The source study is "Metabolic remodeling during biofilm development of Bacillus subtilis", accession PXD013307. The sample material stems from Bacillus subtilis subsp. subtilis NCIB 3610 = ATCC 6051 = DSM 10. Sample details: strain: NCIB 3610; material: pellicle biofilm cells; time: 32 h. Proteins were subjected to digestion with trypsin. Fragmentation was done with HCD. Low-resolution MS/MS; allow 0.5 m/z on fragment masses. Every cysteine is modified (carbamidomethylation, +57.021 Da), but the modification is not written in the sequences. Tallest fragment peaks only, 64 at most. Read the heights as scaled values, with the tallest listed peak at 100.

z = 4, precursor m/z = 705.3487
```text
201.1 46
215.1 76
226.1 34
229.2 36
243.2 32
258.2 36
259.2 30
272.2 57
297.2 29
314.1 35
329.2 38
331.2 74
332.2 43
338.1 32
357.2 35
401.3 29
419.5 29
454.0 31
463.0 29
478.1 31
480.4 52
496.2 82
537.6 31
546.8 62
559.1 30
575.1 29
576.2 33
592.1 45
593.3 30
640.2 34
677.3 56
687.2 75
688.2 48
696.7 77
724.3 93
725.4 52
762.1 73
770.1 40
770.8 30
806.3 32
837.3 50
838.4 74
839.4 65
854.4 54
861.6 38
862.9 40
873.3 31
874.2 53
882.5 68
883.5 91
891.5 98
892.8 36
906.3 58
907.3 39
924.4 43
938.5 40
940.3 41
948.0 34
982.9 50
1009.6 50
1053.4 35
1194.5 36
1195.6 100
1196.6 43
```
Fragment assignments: 331.2 y2, 862.9 y14(2+), 891.5 y15(2+), 948.0 y16(2+), 201.1 b2, 338.1 b3, 496.2 b5, 724.3 b7, 837.3 b8, 419.5 b8(2+), 924.4 b9, 463.0 b9(2+), 640.2 b13(2+), 297.2 b6(2+) or y4(2+), 575.1 b6-H2O or y4-H2O, 770.8 b15(2+) or y12(2+), 806.3 b16(2+) or y13(2+), 725.4 b7 iso1
Peptide matches:
  VTHGTPMLSLGNAFNADDLRDFDRR (confidence 0.99)
Mods: none | Calculated monoisotopic mass: 2817.3617 Da | Share of listed intensity explained: 28% | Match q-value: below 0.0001 | Protein: DNA ligase (ligA, O31498) | Location: 75-99 | Organism: Bacillus subtilis | Measured neutral mass: 2817.366 Da